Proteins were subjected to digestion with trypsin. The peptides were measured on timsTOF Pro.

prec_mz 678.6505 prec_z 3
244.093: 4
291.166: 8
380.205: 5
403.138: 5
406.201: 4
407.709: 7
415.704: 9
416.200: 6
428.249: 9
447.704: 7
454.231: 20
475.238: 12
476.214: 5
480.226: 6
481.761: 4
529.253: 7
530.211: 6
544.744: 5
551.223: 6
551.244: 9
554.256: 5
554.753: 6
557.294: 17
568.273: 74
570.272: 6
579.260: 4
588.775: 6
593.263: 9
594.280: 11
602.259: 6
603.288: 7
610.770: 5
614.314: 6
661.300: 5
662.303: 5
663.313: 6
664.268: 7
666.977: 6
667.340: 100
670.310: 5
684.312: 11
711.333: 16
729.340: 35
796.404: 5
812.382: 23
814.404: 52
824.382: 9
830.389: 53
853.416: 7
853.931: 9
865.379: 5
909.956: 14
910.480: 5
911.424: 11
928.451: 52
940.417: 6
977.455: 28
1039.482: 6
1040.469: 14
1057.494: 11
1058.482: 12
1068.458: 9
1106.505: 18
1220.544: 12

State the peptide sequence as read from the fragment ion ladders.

The precursor sits at m/z 678.6505 with charge 3+, so the neutral mass is 2032.930 Da.

y series read C-terminus first; origin at water plus a proton (19.018):
y(n) 291.166: +272.148 = a stretch of undetermined residues
y(n) 454.231: +163.065 = Y
y(n) 568.273: +114.042 = N
y(n) 667.340: +99.067 = V
y(n) 814.404: +147.064 = F
y(n) 928.451: +114.047 = N
y(n) 1057.494: +129.043 = E
From the final y ion to the full peptide (MH+): 976.44 = a stretch of undetermined residues

We read the b series from the N-terminus, starting from a proton (1.007):
b(n) 428.249: +427.242 = a stretch of undetermined residues
b(n) 557.294: +129.045 = E
b(n) 614.314: +57.020 = G
b(n) 729.340: +115.026 = D
b(n) 830.389: +101.049 = T
b(n) 977.455: +147.066 = F
b(n) 1106.505: +129.050 = E
b(n) 1220.544: +114.039 = N

What the steps support is [427.242 Da]EGDTFENFVNY[272.148 Da]; they leave the rest open.

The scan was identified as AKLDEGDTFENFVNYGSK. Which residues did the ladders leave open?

427.242 Da is AKLD, whose residues add up to 427.243.
272.148 Da is GSK, whose residues add up to 272.148.
Calculated mass 2032.938 Da; observed 2032.930 Da.

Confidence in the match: almost certain, 99%
Labelled peaks: internal-EN 244.093, y(3) 291.166, y(7)(2+) 407.709, b(8)(2+) 415.704, b(4) 428.249, y(4) 454.231, b(9)-H2O(2+) 480.226, y(9)(2+) 529.253, b(10)-H2O(2+) 544.744, y(5)-NH3 551.244, b(5) 557.294, y(5) 568.273, y(10)-NH3(2+) 594.280, b(11)-NH3(2+) 602.259, b(11)(2+) 610.770, b(6) 614.314, y(6) 667.340, b(12)(2+) 684.312, b(7)-H2O 711.333, b(7) 729.340, y(7)-H2O 796.404, b(8)-H2O 812.382, y(7) 814.404, b(8) 830.389, y(8)-NH3 911.424, y(8) 928.451, b(9) 977.455, y(9)-H2O 1039.482, y(9)-NH3 1040.469, y(9) 1057.494, b(10) 1106.505, b(11) 1220.544